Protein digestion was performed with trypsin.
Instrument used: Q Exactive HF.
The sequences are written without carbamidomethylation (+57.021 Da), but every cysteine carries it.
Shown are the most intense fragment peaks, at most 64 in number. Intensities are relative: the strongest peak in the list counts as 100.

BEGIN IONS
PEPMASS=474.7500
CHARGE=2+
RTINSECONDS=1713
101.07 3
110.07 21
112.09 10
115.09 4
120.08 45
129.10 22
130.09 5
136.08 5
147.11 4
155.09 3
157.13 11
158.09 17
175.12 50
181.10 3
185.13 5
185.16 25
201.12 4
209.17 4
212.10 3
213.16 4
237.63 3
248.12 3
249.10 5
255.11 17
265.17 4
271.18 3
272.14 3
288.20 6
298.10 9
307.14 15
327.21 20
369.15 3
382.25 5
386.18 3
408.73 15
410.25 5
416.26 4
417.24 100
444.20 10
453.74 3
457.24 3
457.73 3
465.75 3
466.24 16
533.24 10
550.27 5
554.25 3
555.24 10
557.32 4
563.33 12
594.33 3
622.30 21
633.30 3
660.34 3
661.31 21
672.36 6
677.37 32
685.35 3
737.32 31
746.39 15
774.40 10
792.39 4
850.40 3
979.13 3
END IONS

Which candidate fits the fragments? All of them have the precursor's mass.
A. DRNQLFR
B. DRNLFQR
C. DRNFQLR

Chosen: C (DRNFQLR). The counts of b and y ions that match are 7 for A, 7 for B and 11 for C.

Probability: 90%
Fragment ions: 101.07 imm Q, 112.09 imm R-NH3, 120.08 imm F, 158.09 y(1)-NH3, 175.12 y(1), 255.11 b(2)-NH3, 271.18 y(2)-NH3, 272.14 b(2), 288.20 y(2), 369.15 b(3)-NH3, 386.18 b(3), 408.73 y(6)-NH3^2, 416.26 y(3), 417.24 y(6)^2, 465.75 p-H2O^2, 466.24 p-NH3^2, 533.24 b(4), 563.33 y(4), 660.34 y(5)-NH3, 661.31 b(5), 677.37 y(5), 746.39 a(6), 774.40 b(6)